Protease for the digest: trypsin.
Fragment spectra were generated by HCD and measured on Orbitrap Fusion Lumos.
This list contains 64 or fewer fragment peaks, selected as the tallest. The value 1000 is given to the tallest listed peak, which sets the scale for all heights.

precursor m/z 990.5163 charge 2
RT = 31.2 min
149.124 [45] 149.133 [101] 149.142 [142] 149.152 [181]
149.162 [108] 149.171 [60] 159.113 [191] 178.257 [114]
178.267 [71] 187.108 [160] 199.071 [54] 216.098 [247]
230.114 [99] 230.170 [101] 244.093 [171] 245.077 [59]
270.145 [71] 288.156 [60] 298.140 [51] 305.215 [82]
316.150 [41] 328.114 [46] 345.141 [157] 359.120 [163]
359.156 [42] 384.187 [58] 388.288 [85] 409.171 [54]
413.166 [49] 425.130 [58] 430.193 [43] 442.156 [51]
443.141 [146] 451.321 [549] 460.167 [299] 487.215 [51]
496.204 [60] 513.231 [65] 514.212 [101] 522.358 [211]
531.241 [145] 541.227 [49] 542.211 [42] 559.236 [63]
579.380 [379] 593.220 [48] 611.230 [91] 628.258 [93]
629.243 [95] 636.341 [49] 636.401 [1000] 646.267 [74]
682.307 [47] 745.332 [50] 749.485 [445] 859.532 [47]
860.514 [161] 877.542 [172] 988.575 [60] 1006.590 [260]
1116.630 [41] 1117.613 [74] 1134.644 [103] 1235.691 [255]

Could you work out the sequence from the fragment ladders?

The precursor m/z of 990.5163 at charge 2+ translates to a neutral mass of 1979.018 Da.

The y series is read from the C-terminus and starts from water plus a proton (19.018):
y1 451.321: +432.303 = K(+304.21)
y2 522.358: +71.037 = A
y3 579.380: +57.022 = G
y4 636.401: +57.021 = G
y5 749.485: +113.084 = L/I
y6 877.542: +128.057 = Q
y7 1006.590: +129.048 = E
y8 1134.644: +128.054 = Q
y9 1235.691: +101.047 = T
From: last y ion; to: whole peptide (MH+); difference: 744.33 = a stretch that the mass alone does not identify

b ions, from the N-terminus, starting at a proton (1.007):
b2 187.108: +186.101 = a gap that may be S + V (this step gives no order)
b3 288.156: +101.048 = T
b5 531.241: +243.085 = a gap that may be D + Q, or E + N, or G + W (this step gives no order)
b6 646.267: +115.026 = D
b7 745.332: +99.065 = V

Putting the steps together: (186.101 Da)T(243.085 Da)DVTQEQLGGAK(+304.21). This is not a full sequence. L stands for leucine or isoleucine, which have the same mass.

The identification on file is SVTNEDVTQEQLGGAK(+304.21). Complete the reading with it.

SV accounts for the 186.101 gap (calc. 186.100).
NE accounts for the 243.085 gap (calc. 243.086).
Calculated mass 1979.013 Da; observed 1979.018 Da.

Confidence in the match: very high, 99%
Marked peaks:
mz,ion
636.401,y4
451.321,y1
749.485,y5
579.380,y3
460.167,int(TNED)
1006.590,y7
1235.691,y9
216.098,int(TN)
522.358,y2
159.113,a2
877.542,y6
244.093,int(NE)
359.120,int(NED)
860.514,y6-NH3
187.108,b2
345.141,int(TNE)
531.241,b5
1134.644,y8
514.212,b5-NH3
230.114,int(TQ)
629.243,b6-NH3
628.258,b6-H2O
305.215,intact tag
646.267,b6
1117.613,y8-NH3
270.145,b3-H2O
513.231,b5-H2O
988.575,y7-H2O
288.156,b3
245.077,int(ED)
384.187,b4-H2O
298.140,int(DVT-H2O)
487.215,int(TQEQ)
745.332,b7
359.156,int(TQE)
1116.630,y8-H2O
316.150,int(DVT)